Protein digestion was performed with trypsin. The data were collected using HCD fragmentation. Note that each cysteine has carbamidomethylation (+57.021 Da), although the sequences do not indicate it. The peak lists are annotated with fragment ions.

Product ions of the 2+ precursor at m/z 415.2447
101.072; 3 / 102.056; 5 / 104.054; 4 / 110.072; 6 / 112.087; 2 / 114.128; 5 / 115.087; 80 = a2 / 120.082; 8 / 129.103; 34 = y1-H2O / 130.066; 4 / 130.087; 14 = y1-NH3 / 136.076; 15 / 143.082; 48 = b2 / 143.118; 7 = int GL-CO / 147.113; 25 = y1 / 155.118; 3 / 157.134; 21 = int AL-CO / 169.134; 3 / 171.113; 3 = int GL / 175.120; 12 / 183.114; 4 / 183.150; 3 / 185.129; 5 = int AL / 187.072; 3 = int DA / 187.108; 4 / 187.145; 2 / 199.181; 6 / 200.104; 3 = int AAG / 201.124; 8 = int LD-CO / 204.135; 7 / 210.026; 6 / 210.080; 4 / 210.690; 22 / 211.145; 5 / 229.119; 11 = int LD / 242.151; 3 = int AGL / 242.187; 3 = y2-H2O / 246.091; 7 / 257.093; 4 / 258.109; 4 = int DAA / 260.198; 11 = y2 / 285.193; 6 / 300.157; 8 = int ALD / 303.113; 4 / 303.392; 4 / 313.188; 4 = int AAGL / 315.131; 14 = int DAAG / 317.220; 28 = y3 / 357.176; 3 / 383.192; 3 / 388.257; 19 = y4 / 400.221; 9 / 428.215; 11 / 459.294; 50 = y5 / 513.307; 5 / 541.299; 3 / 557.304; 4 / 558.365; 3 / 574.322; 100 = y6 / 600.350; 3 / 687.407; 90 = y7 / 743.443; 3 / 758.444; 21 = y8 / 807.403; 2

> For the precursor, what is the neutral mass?
(m/z − 1.00728) × 2 = 828.475 Da.

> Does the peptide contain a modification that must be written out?
No, there is none to report.

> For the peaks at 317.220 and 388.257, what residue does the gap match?
Subtraction gives 71.037, which matches the residue mass of alanine (A) (71.037).

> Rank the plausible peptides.
AALDAAGLK, 99%

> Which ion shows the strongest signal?
The signal at m/z 574.322 is annotated y6: the last 6 residues (DAAGLK), charge 1+.